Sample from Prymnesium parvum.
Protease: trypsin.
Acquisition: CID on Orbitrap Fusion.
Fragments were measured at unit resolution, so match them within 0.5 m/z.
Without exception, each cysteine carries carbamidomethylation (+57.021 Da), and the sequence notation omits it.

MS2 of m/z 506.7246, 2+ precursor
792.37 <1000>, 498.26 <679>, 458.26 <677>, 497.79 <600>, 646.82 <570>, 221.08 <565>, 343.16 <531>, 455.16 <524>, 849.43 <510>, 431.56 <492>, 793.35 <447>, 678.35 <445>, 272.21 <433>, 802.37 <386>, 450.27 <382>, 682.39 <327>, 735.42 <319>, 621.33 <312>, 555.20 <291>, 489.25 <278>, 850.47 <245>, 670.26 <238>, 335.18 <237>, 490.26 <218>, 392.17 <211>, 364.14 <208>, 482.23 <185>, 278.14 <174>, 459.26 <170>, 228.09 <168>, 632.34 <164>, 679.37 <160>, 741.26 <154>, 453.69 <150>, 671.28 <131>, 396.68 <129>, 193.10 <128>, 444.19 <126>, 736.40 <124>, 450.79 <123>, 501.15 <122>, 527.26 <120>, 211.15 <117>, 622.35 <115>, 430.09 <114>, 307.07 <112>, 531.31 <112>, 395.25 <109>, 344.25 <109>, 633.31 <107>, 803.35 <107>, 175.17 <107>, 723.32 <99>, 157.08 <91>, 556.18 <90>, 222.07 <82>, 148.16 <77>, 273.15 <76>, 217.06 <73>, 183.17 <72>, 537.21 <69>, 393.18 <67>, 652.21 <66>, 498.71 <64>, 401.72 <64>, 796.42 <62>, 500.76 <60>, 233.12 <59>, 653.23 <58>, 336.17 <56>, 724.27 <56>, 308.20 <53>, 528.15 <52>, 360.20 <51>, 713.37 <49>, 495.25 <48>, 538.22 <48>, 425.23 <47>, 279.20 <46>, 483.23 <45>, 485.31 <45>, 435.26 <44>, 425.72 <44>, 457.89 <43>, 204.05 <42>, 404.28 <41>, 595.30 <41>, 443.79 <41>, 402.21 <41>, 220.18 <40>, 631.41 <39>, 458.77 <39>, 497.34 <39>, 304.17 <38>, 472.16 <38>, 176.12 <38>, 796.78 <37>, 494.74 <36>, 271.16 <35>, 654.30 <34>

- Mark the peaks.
  y1-H2O = 157.08, y1 = 175.17, a2 = 193.10, b2 = 221.08, y2 = 272.21, b3 = 278.14, a4 = 307.07, b4 = 335.18, y3 = 343.16, a5 = 364.14, b5 = 392.17, b5 13C = 393.18, y8 2+ = 396.68, y9 2+ = 425.23, y4 = 458.26, precursor-H2O 2+ = 497.79, a6 = 527.26, b6-H2O = 537.21, b6 = 555.20, b6 13C = 556.18, y5 = 621.33, y5 13C = 622.35, b7-H2O = 652.21, b7 = 670.26, b7 13C = 671.28, y6 = 678.35, y6 13C = 679.37, b8-H2O = 723.32, b8-H2O 13C = 724.27, y7 = 735.42, y7 13C = 736.40, b8 = 741.26, y8 = 792.37, y8 13C = 793.35, y9 = 849.43, y9 13C = 850.47

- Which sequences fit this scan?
  YGGGGYDAPR
Confidence: 99%